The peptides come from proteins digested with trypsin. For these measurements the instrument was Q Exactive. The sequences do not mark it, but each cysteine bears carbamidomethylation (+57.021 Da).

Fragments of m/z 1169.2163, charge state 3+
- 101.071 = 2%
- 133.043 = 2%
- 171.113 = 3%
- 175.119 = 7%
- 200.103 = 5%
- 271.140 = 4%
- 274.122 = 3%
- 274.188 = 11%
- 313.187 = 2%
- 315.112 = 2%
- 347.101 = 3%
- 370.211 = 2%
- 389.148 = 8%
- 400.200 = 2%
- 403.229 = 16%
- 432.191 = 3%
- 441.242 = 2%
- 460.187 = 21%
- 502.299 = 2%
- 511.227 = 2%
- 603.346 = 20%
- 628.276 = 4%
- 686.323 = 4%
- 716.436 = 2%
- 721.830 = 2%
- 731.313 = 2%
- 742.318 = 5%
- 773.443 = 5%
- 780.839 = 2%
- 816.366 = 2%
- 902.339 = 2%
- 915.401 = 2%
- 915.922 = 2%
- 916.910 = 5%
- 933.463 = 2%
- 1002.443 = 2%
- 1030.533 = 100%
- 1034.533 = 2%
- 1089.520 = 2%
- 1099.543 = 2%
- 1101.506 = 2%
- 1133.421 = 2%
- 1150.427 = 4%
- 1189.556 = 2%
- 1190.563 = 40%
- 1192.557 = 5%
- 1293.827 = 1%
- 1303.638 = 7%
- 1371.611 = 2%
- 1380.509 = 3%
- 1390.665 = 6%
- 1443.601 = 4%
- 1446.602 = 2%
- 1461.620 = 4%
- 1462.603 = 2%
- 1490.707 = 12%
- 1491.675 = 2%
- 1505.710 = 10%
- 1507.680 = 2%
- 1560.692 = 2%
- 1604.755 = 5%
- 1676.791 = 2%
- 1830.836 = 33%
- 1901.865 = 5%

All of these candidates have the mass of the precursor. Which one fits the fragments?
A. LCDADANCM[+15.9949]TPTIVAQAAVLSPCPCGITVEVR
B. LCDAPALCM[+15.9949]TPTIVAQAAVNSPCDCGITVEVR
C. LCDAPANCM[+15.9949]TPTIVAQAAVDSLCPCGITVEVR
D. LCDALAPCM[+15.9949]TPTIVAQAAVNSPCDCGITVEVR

The peptide is LCDAPANCM[+15.9949]TPTIVAQAAVDSLCPCGITVEVR (C). A count of matched b and y ions gives 12 for A, 12 for B, 24 for C and 11 for D.

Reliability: secure
Assigned peaks: {"1030.533": "y9", "1190.563": "y10", "1830.836": "b17", "460.187": "b4", "603.346": "y5", "403.229": "y3", "274.188": "y2", "1505.710": "y13", "389.148": "b3", "175.119": "y1", "1303.638": "y11", "1390.665": "y12", "1604.755": "y14", "200.103": "int AQ", "1901.865": "b18", "773.443": "y7", "742.318": "b7", "1150.427": "b10", "628.276": "b6", "271.140": "int AQA", "1461.620": "b13", "1443.601": "b13-18", "274.122": "b2", "347.101": "int CDA", "432.191": "a4", "171.113": "int VA", "1560.692": "b14", "502.299": "y4", "101.071": "immonium Q", "315.112": "int PCG", "133.043": "immonium C(cam)", "716.436": "y6", "370.211": "int VAQA", "902.339": "b8", "1133.421": "b10-17"}